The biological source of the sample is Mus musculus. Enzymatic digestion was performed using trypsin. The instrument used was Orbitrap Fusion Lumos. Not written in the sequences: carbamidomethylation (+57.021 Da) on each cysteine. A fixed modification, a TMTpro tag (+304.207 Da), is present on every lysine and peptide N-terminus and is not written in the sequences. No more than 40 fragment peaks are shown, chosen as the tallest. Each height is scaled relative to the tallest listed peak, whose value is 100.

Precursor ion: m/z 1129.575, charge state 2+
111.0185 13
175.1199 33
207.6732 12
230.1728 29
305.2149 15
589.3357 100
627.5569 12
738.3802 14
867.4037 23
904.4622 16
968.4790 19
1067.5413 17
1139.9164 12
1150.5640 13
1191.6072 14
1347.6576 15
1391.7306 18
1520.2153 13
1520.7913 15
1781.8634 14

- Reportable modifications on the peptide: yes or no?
  Nope.

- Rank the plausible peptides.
  GDNFETVTWLSDSEVVR, very high

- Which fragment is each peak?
  y1 175.1199 | y5 589.3357 | y10 1191.6072 | y12 1391.7306 | y13 1520.7913 | y15 1781.8634 | b4 738.3802 | b6 968.4790 | b7 1067.5413 | b8-H2O 1150.5640 | intact tag 305.2149